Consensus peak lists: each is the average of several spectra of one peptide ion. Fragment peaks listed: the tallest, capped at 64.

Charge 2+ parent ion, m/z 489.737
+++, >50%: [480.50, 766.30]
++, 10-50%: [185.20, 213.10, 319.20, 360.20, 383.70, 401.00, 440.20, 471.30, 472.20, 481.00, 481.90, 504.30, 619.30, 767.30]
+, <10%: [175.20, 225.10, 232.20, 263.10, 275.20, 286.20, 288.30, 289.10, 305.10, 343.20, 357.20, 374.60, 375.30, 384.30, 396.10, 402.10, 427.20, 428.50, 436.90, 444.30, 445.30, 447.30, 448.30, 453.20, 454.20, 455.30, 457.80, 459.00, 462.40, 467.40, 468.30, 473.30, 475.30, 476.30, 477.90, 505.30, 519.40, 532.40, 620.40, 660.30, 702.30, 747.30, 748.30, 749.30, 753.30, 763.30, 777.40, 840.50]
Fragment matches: y1 = 175.20 | y2 = 232.20 | y3 = 319.20 | y5 = 504.30 | y6 = 619.30 | y7 = 766.30 | y7 2+ = 383.70 | y8 2+ = 440.20 | b2 = 213.10 | b3 = 360.20 | b4 = 475.30 | b6 = 660.30 | b7 = 747.30 | y7-H2O = 748.30 | a2 = 185.20 | p-H2O 2+ = 480.50 | b4 M+1 = 476.30 | y5 M+1 = 505.30 | y6 M+1 = 620.40 | y7 M+1 = 767.30
What it could be:
- VIM(ox)DGQSGR (near certain)
Modifications: oxidation on M3 | Matched intensity: 59% | Protein: Protein gar2 (gar2, P41891) | Protein positions: 294-302 | Organism: Schizosaccharomyces pombe | Order not shown by the fragments: G5-Q6

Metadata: The sample derives from Schizosaccharomyces pombe. Spectra were acquired by CID fragmentation. Low-resolution MS/MS; allow 0.5 m/z on fragment masses.